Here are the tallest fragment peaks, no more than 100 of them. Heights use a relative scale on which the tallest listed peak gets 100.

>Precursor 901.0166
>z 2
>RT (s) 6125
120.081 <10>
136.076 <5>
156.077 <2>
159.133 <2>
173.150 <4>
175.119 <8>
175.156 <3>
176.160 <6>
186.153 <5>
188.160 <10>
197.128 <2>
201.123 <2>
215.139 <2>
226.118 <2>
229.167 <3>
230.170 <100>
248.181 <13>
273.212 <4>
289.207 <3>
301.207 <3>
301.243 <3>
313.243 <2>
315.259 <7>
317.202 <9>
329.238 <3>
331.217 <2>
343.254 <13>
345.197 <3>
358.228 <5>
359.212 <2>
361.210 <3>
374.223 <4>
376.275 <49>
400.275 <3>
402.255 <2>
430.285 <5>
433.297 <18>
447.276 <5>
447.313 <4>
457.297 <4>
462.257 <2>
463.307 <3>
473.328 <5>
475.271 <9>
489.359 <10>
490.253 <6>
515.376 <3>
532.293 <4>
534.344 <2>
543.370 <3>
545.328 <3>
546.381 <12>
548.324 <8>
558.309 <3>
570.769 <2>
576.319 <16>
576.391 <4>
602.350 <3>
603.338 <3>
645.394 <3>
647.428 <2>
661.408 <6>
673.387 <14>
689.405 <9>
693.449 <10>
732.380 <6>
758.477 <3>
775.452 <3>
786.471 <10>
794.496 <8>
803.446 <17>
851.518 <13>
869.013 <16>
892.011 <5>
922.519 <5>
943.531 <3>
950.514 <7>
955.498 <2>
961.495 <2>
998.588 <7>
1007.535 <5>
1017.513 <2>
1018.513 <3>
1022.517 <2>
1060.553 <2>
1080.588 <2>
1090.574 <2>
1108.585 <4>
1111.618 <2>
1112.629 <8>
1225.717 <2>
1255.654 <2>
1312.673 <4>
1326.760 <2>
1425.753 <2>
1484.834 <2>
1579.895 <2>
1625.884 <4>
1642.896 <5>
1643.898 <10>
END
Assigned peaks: 376.275 y1 +K(tmt) | 489.359 y2 +I | 576.391 y3 +S | 647.428 y4 +A | 794.496 y5 +F | 1111.618 y8 +STE | 343.254 b1 +(tmt)-L | 430.285 b2 +S | 543.370 b3 +L | 1007.535 b7 | 1312.673 b10 +FAS | 1425.753 b11 +I | 943.531 b7-64 | 315.259 a1 | 515.376 a3 | 869.013 prec-64^2+ | 892.011 prec-18^2+ | 120.081 immonium F | 230.170 whole tag
Match: (tmt)-LSLM(ox)STEFASIK(tmt)
Confidence in the match: 99%
Mods: a TMT 6/10/11-plex tag on the N-terminus, oxidation on M4 and a TMT 6/10/11-plex tag on K12
Molecular formula: C75[13C]8H139N15[15N]2O24S
Precursor mass error: +4.3 ppm
Explained intensity: 39%
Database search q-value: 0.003
Protein: LD34147p (Dmel\CG5080, Q7K3E2)
Species: Drosophila melanogaster
Order taken from the database: S5-E7

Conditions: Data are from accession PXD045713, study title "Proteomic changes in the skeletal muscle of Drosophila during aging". Sample source (organism): Drosophila melanogaster. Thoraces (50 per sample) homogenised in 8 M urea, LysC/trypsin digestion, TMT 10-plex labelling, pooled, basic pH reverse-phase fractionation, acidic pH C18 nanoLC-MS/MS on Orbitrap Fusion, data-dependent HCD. The sample: run type: fraction series; strain: w1118; material: thorax (skeletal muscle), male; mixed conditions: age 1 week and 8 weeks; fraction: 13. Digestion was done with trypsin. Precursors were fragmented using HCD; instrument: Orbitrap Fusion.